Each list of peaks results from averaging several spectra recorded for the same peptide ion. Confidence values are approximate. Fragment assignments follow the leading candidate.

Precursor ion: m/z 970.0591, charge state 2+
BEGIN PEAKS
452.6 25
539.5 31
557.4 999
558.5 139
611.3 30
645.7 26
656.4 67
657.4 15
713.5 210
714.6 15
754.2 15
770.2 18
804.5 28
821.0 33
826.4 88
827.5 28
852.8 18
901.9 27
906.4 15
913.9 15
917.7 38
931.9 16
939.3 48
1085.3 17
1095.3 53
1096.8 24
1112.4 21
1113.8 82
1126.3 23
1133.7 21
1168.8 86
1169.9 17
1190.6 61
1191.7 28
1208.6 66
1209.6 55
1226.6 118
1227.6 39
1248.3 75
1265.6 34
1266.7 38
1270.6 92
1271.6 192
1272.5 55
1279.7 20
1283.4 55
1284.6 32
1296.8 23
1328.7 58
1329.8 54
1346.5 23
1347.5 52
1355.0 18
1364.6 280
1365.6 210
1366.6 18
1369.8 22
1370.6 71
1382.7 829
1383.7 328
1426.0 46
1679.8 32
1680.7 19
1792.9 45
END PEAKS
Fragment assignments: 557.4: y5; 656.4: y6; 713.5: y7; 826.4: y8; 1168.8: y11; 1296.8: y12; 1113.8: b10; 1226.6: b11; 1382.7: b13; 1679.8: b16; 1792.9: b17; 1208.6: b11-18; 1265.6: b12-18; 1266.7: b12-17; 1364.6: b13-18; 558.5: y5 13C; 657.4: y6 13C; 714.6: y7 13C; 827.5: y8 13C; 1169.9: y11 13C; 1227.6: b11 13C; 1365.6: b13-18 13C; 1383.7: b13 13C; 1680.7: b16 13C
Candidate peptides:
- SVITLEQNDLLGVPSILK	high, 99%
Mods: none
Chemical formula: C87H151N21O28
Explained intensity: 71%
Source protein: Putative lipoate-protein ligase A (aim22, O13629)
Protein positions: 251-268
Organism: Schizosaccharomyces pombe

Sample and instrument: The material is from Schizosaccharomyces pombe. These are CID spectra. Expect fragment mass errors of up to 0.5 m/z.